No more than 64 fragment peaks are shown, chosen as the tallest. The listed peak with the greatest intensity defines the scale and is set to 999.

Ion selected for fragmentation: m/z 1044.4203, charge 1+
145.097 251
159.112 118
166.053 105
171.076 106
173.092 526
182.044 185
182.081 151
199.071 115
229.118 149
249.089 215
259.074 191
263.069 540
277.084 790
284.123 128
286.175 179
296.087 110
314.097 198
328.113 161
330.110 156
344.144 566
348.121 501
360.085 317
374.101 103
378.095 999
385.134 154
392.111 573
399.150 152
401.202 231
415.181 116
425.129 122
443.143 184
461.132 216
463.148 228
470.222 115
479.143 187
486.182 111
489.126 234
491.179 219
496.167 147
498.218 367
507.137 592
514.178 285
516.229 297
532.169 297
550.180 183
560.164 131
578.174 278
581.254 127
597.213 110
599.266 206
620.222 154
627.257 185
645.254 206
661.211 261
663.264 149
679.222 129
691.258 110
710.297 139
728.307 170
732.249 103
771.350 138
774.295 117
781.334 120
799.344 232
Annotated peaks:
y(1) +Y: 182.081
b(2) +TA: 173.092
b(3) +I: 286.175
b(4) +D: 401.202
b(5) +D: 516.229
b(6) +M[Oxidation]: 663.264
b(5)-H2O: 498.218
b(6)-CH4SO: 599.266
b(6)-H2O: 645.254
b(7)-CH4SO: 728.307
b(7)-H2O: 774.295
b(8)-CH4SO: 799.344
a(2): 145.097
Proposed peptides: {"TAIDDM[Oxidation]EAY": "99%"}
Elemental formula: C43H65N9O19S
Calculated monoisotopic mass: 1043.4117 Da
Mass error: +1.2 ppm
Explained intensity: 21%
Neutral mass: 1043.413 Da
Residues whose order the peaks leave open: T1-A2, E7-A8

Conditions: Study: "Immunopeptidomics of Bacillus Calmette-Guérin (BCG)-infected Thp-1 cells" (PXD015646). Sample conditions: organism: Homo sapiens infected with Mycobacterium bovis BCG; strain: THP-1; material: macrophage-like cells (PMA-differentiated); treatment: infection with BCG-GFP; extract: HLA class I-bound peptides (W6/32 immunoprecipitation); fraction: pooled odd HPLC fractions. These peptides were analyzed without prior protease digestion. The mass spectrometer was Orbitrap Fusion Lumos.